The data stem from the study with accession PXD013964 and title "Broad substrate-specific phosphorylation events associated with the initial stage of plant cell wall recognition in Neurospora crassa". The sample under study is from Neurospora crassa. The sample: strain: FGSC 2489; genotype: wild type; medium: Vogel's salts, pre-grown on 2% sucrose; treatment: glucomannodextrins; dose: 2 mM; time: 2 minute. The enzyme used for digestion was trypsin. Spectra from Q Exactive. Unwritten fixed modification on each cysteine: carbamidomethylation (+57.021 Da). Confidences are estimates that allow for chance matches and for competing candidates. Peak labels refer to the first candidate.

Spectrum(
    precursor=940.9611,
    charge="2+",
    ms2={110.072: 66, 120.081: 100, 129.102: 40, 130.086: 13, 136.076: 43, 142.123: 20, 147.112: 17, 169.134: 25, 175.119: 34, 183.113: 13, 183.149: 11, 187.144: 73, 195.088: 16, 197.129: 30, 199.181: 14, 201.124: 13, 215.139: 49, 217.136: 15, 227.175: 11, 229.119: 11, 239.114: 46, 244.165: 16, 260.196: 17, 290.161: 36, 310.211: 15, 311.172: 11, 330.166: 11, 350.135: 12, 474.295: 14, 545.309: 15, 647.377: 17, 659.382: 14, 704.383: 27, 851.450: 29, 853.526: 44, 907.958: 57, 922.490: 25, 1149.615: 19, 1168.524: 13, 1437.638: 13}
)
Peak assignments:
m/z 147.112: y1
m/z 260.196: y2
m/z 474.295: y4
m/z 704.383: y6
m/z 851.450: y7
m/z 922.490: y8
m/z 215.139: b2
m/z 129.102: y1-H2O
m/z 130.086: y1-NH3
m/z 197.129: b2-H2O
m/z 310.211: b3-H2O
m/z 187.144: a2
m/z 330.166: internal TID
m/z 120.081: imm. F
Putative peptide: ITIDGDTNQAFTEDVLK via the M+1 peak, probability 90%
Calculated monoisotopic mass: 1878.9211 Da